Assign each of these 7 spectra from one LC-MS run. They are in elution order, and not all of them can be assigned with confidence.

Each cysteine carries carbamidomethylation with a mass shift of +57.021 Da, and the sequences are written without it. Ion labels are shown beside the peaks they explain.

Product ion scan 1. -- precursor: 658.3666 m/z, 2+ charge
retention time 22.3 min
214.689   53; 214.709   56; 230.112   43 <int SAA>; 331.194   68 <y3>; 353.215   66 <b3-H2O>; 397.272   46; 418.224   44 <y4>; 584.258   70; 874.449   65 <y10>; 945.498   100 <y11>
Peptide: VTK(+42.01)AGGSAALSPSK
Assignment confidence: strong, 85%
Alternatives: another sequence or form - very weak, 15%

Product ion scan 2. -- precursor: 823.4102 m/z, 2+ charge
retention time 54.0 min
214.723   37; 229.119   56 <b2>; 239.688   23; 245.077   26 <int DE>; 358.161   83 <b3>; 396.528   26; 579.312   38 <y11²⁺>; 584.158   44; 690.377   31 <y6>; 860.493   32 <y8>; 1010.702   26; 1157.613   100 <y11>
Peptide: IDEMPEAAVK(+42.01)STANK
Assignment confidence: strong, 85%
Alternatives: another sequence or form - very weak, 15%

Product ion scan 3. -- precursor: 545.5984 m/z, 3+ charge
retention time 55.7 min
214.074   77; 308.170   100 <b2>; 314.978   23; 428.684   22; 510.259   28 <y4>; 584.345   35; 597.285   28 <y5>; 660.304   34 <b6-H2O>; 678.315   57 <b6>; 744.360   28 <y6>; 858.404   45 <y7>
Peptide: K(+42.01)HPDASVNFSEFSK
Assignment confidence: strong, 85%
Alternatives: another sequence or form - very weak, 15%

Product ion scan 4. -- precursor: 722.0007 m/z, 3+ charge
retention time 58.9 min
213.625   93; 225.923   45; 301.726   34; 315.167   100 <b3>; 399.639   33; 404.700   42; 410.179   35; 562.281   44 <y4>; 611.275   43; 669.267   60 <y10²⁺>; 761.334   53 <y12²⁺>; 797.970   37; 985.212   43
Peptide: SGK(+42.01)QSIAIDDCTFHQCVR
Assignment confidence: weak, 60%
Alternatives: another sequence or form - weak, 40%

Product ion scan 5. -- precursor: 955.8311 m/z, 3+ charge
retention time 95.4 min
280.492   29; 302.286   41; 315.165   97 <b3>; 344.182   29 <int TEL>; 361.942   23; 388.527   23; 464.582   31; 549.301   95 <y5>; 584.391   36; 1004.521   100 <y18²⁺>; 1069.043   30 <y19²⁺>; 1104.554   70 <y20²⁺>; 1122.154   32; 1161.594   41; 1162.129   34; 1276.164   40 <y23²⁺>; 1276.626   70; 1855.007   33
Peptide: SGK(+42.01)TELAEPIAIRPTSETVMYPAYAK
Assignment confidence: weak, 60%
Alternatives: another sequence or form - weak, 40%

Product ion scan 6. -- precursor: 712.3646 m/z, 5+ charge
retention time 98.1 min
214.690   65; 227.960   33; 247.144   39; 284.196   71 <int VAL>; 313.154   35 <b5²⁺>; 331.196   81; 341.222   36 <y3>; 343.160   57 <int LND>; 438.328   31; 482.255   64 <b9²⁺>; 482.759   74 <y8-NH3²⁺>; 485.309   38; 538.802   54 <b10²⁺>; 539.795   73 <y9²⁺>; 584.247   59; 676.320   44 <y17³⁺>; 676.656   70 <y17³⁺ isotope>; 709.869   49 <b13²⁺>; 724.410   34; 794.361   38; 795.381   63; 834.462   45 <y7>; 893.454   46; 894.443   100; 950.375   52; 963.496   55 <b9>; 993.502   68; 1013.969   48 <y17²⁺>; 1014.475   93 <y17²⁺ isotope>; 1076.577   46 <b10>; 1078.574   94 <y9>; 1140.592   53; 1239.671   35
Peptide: K(+42.01)PGYHAPVALLNDIPQSTEQYDPFAEHRPPK
Assignment confidence: strong, 85%
Alternatives: another sequence or form - very weak, 15%

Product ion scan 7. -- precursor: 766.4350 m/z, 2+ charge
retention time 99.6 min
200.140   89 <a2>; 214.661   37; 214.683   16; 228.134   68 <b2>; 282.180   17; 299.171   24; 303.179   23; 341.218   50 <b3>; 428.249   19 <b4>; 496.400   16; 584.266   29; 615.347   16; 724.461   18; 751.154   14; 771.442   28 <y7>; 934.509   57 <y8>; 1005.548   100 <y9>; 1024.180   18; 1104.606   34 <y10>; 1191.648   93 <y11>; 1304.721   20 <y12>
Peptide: NLLSVAYK(+42.01)NVVGGR
Assignment confidence: strong, 90%

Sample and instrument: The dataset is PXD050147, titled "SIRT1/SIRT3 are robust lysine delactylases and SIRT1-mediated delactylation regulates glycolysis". Material from Homo sapiens was analysed. Sample conditions: strain: HepG2; material: cells; health: hepatoblastoma; genotype: wild type; extract: lysine acetylation peptide enrichment (pan anti-Kac). Digested with trypsin. Acquisition: HCD on Q Exactive HF.